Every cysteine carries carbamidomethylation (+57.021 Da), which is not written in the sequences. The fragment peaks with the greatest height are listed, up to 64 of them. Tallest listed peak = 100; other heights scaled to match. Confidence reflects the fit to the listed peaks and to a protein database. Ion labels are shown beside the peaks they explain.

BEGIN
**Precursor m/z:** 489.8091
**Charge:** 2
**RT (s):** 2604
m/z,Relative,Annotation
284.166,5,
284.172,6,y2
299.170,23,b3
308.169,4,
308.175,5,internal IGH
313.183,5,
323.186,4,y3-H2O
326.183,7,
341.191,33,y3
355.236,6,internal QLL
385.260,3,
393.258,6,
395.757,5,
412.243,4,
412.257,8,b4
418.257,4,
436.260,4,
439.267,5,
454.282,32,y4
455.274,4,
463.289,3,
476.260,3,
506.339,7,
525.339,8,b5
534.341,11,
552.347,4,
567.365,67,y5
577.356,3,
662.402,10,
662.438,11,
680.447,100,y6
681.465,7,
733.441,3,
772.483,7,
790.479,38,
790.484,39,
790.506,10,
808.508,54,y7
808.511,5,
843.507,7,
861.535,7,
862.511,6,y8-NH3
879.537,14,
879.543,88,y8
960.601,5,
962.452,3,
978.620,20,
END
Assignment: VAQLLIGHK, probability 0.99
Modified residues: none
Elemental formula: C45H79N13O11
Calculated mass: 977.6022 Da
Error: +1.5 ppm
Intensity explained: 62%
Cleavages seen: 7 of 8

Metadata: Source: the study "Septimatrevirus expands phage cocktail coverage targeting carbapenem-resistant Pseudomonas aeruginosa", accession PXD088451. The proteins were cleaved with trypsin. Measured on timsTOF HT.